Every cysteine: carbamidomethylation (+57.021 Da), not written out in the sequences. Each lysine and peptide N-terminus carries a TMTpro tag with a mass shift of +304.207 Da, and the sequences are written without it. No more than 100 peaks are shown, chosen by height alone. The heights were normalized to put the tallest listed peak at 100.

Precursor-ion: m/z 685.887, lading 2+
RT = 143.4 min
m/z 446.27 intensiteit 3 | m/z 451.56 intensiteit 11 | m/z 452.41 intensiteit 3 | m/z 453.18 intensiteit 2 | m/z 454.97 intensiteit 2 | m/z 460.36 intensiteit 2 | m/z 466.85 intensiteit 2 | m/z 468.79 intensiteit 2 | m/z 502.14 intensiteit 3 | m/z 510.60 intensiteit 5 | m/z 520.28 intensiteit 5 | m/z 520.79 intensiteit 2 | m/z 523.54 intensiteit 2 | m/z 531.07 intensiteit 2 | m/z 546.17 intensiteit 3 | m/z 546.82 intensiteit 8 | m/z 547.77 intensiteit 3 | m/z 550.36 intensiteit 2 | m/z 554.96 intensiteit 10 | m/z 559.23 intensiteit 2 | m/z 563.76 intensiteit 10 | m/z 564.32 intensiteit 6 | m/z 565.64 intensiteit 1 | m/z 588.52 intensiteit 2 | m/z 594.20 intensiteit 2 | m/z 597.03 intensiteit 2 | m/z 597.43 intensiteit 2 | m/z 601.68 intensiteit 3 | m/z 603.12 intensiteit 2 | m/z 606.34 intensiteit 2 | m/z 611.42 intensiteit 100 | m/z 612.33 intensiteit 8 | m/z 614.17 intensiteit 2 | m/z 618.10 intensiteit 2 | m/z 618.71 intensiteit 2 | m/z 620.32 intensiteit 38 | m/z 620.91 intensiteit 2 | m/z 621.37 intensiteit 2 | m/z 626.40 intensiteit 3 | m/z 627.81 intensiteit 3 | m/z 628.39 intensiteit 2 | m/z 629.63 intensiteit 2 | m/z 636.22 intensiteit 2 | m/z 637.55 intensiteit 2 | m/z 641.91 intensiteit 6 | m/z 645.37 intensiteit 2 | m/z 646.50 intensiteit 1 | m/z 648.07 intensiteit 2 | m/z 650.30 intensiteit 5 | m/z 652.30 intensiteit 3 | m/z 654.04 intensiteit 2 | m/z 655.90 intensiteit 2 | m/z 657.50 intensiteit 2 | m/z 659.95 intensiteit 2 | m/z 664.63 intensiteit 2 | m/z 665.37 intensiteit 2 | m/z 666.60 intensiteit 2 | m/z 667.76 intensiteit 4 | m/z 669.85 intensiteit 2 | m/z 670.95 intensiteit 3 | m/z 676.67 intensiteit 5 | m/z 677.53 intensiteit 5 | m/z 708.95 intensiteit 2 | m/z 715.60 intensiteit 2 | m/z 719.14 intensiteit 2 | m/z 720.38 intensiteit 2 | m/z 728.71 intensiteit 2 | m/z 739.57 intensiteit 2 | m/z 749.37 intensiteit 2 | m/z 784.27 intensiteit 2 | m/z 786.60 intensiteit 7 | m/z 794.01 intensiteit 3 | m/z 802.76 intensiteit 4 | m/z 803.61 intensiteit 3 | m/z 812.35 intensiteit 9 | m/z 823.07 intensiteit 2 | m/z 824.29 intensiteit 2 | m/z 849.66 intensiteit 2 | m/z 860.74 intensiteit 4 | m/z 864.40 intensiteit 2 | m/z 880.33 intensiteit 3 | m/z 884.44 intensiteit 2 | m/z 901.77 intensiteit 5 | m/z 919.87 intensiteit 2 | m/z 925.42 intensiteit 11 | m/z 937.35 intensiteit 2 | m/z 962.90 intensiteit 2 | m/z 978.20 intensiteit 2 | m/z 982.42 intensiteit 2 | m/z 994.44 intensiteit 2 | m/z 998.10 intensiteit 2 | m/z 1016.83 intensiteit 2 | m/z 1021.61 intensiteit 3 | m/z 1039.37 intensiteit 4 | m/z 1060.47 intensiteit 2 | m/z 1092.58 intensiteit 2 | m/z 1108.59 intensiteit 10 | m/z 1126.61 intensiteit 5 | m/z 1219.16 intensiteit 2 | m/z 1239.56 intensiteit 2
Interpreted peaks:
m/z 446.27: y(5)
m/z 559.23: y(6) +I
m/z 626.40: b(3) +FSS
m/z 812.35: b(4) +W
m/z 925.42: b(5) +I
m/z 1039.37: b(7) +GG
m/z 1126.61: b(8) +S
m/z 1239.56: b(9) +I
m/z 1021.61: b(7)-H2O
m/z 1108.59: b(8)-H2O
Top candidate: FSSWIGGSIL
Match probability: 90%
PTMs: only the fixed ones | Formula: C59[13C]7H100N12[15N]2O17 | Calculated monoisotopic mass: 1369.7566 Da | Matched intensity: 12% | Bond coverage: 6 of 9 | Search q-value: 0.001 | Source protein: Actin-like protein 6A (Actl6a, Q9Z2N8) | Measured neutral mass: 1369.759 Da

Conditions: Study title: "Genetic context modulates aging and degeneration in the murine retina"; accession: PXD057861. The sample comes from Mus musculus. Conditions of this sample: material: retina; mixed conditions: nine mouse strains at 4, 12 and 18 months, both sexes, plus pooled carrier channel. Digestion of the proteins employed trypsin. Which instrument and fragmentation? Orbitrap Eclipse and CID. Low-resolution MS/MS; allow 0.5 m/z on fragment masses.